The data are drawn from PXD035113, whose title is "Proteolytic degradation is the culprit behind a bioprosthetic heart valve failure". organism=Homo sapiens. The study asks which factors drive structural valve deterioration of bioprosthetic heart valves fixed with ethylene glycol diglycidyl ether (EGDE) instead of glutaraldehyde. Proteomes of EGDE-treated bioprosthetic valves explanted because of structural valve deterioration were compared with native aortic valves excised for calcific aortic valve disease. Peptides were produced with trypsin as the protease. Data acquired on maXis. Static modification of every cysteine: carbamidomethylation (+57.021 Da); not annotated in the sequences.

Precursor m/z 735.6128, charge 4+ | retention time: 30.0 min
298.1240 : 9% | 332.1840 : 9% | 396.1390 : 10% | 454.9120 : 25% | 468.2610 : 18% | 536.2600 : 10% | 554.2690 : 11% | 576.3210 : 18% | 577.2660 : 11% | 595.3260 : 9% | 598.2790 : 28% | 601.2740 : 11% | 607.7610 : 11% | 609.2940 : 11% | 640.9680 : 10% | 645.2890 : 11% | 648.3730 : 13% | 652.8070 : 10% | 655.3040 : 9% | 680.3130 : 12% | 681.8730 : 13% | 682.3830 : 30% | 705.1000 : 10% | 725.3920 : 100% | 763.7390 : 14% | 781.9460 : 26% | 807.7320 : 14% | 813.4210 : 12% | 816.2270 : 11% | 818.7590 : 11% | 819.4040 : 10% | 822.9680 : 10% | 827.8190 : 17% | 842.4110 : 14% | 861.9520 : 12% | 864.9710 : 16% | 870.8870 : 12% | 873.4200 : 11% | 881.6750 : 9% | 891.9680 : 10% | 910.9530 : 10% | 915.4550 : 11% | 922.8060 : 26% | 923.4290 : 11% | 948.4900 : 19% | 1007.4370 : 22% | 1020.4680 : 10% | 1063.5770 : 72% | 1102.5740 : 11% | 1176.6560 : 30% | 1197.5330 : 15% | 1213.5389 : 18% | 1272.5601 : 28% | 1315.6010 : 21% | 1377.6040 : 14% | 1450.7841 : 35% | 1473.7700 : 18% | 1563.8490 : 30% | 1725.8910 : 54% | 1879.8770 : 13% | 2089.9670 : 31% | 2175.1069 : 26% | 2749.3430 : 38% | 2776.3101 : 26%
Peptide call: SSQSLVHSDGN[Deamidated]TYLSWLQQRPGQPPR 65% or SSQSLVHSDGNTYLSWLQQRPGQPPR selected as M+1 10% or SSQ[Deamidated]SLVHSDGNTYLSWLQQRPGQPPR 5%
Neutral mass: 2938.422 Da
Peak annotations (first sequence):
y(8)²⁺: 468.2610
y(9): 1063.5770
y(10): 1176.6560
y(11)²⁺: 681.8730
y(11)³⁺: 454.9120
y(12)²⁺: 725.3920
y(13)²⁺: 781.9460
y(14): 1725.8910
b(12)²⁺: 607.7610
b(13): 1377.6040
b(9)-H2O: 923.4290